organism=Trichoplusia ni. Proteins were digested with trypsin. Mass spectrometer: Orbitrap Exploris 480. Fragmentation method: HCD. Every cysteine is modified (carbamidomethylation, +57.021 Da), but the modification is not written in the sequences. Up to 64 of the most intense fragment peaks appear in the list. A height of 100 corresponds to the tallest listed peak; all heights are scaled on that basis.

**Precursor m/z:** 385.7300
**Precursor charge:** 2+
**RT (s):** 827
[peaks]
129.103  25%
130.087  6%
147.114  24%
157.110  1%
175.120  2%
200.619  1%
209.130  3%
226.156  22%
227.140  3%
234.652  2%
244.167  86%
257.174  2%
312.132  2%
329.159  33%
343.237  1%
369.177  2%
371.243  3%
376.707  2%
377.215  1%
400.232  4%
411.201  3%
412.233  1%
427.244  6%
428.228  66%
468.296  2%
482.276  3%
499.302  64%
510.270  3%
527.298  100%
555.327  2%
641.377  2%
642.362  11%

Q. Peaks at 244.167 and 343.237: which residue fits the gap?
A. The gap is 99.070, which matches valine (V), residue mass 99.068.

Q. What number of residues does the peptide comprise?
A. The peptide has 7 residues.

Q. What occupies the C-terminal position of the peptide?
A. Lysine, written K.

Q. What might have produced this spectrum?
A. RGDVVPK (prob. 98%)

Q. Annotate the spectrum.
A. {"129.103": "y1-H2O", "130.087": "y1-NH3", "147.114": "y1", "226.156": "y2-H2O", "227.140": "y2-NH3", "244.167": "y2", "312.132": "b3-NH3", "329.159": "b3", "343.237": "y3", "377.215": "precursor-NH3++", "400.232": "a4", "411.201": "b4-NH3", "428.228": "b4", "499.302": "a5", "510.270": "b5-NH3", "527.298": "b5"}

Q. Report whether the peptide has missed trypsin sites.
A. Uncut after R1; total 1.